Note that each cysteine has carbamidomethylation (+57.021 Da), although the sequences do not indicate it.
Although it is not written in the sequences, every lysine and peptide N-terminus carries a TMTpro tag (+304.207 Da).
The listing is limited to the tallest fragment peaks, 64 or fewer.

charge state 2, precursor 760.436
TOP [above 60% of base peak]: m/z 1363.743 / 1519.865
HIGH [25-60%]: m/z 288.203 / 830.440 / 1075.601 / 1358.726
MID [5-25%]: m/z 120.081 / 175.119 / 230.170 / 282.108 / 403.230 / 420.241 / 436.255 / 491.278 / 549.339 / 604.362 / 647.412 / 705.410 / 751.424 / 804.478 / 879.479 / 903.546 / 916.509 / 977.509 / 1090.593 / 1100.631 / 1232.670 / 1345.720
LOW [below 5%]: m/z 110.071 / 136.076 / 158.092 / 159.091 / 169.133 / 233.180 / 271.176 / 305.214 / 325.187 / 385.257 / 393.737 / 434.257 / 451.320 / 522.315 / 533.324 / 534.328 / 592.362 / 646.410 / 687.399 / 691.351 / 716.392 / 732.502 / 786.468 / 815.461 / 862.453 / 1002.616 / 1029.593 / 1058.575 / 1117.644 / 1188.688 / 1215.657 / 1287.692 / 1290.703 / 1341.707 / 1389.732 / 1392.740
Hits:
1. DALTVVVDDLR | very strong, 99%
PTMs: only the fixed ones; Formula: C60[13C]7H115N15[15N]2O22; Calculated mass: 1518.8578 Da; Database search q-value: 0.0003; Stretches of unproven order: none
Labelled peaks:
158.092,y_1-NH3
175.119,y_1
271.176,y_2-NH3
288.203,y_2
305.214,tag ion
403.230,y_3
420.241,b_1
491.278,b_2
604.362,b_3
687.399,b_4-H2O
705.410,b_4
716.392,y_6
751.424,parent-H2O++
786.468,b_5-H2O
804.478,b_5
815.461,y_7
903.546,b_6
916.509,y_8
1002.616,b_7
1029.593,y_9
1100.631,y_10
1117.644,b_8
1232.670,b_9
1519.865,parent

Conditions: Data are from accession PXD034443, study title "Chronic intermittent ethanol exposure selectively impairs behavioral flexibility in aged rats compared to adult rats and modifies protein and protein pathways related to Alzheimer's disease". organism=Rattus norvegicus. The sample: material: hippocampus; time: young adult (8 weeks old at start); tmt mix: ethanol gavage and water gavage rats; fraction: 18. Digestion: trypsin. Acquisition instrument: Q Exactive HF.